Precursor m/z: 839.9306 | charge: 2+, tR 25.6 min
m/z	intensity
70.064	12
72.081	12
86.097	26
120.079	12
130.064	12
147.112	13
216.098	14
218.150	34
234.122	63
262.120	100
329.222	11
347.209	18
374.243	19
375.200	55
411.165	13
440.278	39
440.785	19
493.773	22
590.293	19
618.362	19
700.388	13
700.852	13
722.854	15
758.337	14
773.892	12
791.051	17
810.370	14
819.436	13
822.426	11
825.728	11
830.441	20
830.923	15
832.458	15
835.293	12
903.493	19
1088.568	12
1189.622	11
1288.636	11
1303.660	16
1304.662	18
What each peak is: y(1) +K = 147.112, y(2) +A = 218.150, y(4) +GV = 374.243, y(6) +IM = 618.362, y(8) +DV = 832.458, y(9) +A = 903.493, y(11) +NA = 1088.568, y(12) +T = 1189.622, y(13) +N = 1303.660, b(2) +NF = 262.120, b(3) +I = 375.200, b(5) +NT = 590.293, y(15)-NH3^2+ = 773.892, b(7)-NH3 = 758.337, a(2) = 234.122, a(3) = 347.209, p-H2O^2+ = 830.441, p-NH3^2+ = 830.923, internal NT = 216.098, Imm-V = 72.081, Imm-L/I = 86.097, Imm-F = 120.079, y(13) M+1 = 1304.662
Candidate peptides:
1. NFINTNAADVIMGVAK with an M+1 precursor (good)
2. NFIN[+0.9840]TNAADVIMGVAK (speculative)
Either deamidation, or the instrument picked a heavier isotope.
Modified residues: none | Theoretical neutral mass: 1676.8556 Da | Intensity explained: 68% | From protein: Enkurin, TRPC channel interacting protein (ENKUR, F6VQA4) | Location: 104-119 | Organism: Equus caballus

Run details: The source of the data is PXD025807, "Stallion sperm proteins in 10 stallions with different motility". Sampled organism(s): Equus caballus. Recorded for this sample: material: spermatozoa; method: reversed-phase UHPLC, positive ESI, Q-TOF, auto MS/MS, label-free. Proteolysis: trypsin. Precursor fragmentation: CID.